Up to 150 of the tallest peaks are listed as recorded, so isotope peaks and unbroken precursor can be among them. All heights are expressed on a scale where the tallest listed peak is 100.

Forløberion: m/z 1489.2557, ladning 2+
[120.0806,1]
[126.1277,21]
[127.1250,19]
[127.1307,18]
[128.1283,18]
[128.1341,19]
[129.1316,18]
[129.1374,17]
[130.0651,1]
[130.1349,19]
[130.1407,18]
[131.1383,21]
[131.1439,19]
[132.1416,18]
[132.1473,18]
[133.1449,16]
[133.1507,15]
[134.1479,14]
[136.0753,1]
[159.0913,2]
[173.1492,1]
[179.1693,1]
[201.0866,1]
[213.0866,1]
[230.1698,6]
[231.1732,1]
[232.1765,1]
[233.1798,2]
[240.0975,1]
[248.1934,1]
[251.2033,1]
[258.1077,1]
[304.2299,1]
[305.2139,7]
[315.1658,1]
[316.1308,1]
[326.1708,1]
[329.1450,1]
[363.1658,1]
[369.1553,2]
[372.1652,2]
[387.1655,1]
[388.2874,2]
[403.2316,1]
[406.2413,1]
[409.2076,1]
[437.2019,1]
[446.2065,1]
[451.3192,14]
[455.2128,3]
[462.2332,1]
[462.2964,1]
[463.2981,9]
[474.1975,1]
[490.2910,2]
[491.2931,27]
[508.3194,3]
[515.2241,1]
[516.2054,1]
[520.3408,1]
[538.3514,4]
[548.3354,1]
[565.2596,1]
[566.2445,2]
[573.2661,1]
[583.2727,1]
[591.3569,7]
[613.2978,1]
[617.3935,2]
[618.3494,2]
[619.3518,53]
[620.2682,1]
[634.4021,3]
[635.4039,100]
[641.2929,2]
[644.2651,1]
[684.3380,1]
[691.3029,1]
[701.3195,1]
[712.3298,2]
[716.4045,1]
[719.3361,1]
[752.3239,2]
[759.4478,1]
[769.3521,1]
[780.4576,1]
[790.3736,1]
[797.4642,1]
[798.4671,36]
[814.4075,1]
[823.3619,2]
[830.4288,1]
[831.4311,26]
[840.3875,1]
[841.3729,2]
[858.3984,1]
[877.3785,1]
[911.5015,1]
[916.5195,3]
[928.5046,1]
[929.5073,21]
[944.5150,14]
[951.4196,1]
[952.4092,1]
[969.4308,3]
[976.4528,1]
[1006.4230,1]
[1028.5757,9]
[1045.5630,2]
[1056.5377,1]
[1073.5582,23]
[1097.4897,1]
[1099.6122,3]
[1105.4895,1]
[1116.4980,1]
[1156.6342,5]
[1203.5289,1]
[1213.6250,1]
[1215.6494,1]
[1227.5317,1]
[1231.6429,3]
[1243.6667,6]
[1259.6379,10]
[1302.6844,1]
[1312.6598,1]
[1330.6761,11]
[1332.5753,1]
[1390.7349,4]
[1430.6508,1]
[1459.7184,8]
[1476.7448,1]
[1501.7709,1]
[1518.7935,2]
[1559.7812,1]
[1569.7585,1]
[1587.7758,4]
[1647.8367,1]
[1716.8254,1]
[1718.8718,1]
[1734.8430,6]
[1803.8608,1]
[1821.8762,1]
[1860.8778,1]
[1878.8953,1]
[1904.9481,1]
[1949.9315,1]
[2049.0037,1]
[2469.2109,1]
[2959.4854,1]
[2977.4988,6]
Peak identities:
451.3192 y1
538.3514 y2
635.4039 y3
798.4671 y4
929.5073 y5
1028.5757 y6
1099.6122 y7
1156.6342 y8
1243.6667 y9
1390.7349 y10
1518.7935 y11
1647.8367 y12
1718.8718 y13
1904.9481 y14
491.2931 b1
619.3518 b2
716.4045 b3
831.4311 b4
944.5150 b5
1073.5582 b6
1259.6379 b7
1330.6761 b8
1459.7184 b9
1587.7758 b10
1734.8430 b11
1821.8762 b12
1878.8953 b13
1949.9315 b14
2049.0037 b15
520.3408 y2-H2O
617.3935 y3-H2O
780.4576 y4-H2O
911.5015 y5-H2O
1501.7709 y11-NH3
2469.2109 y19-H2O
814.4075 b4-NH3
1056.5377 b6-NH3
1312.6598 b8-H2O
1569.7585 b10-H2O
1716.8254 b11-H2O
1803.8608 b12-H2O
1860.8778 b13-H2O
463.2981 a1
591.3569 a2
916.5195 a5
1045.5630 a6
1231.6429 a7
1302.6844 a8
1559.7812 a10
2977.4988 precursor
201.0866 int. AE
213.0866 int. PD
240.0975 int. EQ-H2O
258.1077 int. EQ
315.1658 int. SGAV
316.1308 int. EW
326.1708 int. PDI
329.1450 int. AEQ
363.1658 int. QFS
369.1553 int. EWA-H2O
387.1655 int. EWA
455.2128 int. PDIE
515.2241 int. WAEQ
516.2054 int. EWAE
641.2929 int. PDIEW
712.3298 int. PDIEWA
120.0806 imm(F)
136.0753 imm(Y)
159.0913 imm(W)
305.2139 tag ion
126.1277 tag reporter
127.1250 tag reporter
127.1307 tag reporter
128.1283 tag reporter
128.1341 tag reporter
129.1316 tag reporter
129.1374 tag reporter
130.1349 tag reporter
130.1407 tag reporter
131.1383 tag reporter
131.1439 tag reporter
132.1416 tag reporter
132.1473 tag reporter
133.1449 tag reporter
133.1507 tag reporter
134.1479 tag reporter
Top hit: (+304.21)-WQPDIEWAEQFSGAVMYPSK(+304.21) (confidence 0.99)
Modifications: a TMTpro tag on the N-terminus and a TMTpro tag on K20 | Precursor error: -0.3 ppm | Bond coverage: 19 of 19 | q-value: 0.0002 | Order taken from the database: none

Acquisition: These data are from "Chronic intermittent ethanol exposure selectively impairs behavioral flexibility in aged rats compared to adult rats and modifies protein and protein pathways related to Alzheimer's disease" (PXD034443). Sample from Rattus norvegicus. Conditions of this sample: material: hippocampus; time: young adult (8 weeks old at start); tmt mix: ethanol gavage and water gavage rats; fraction: 7. The digest was prepared with trypsin. Source instrument: Q Exactive HF.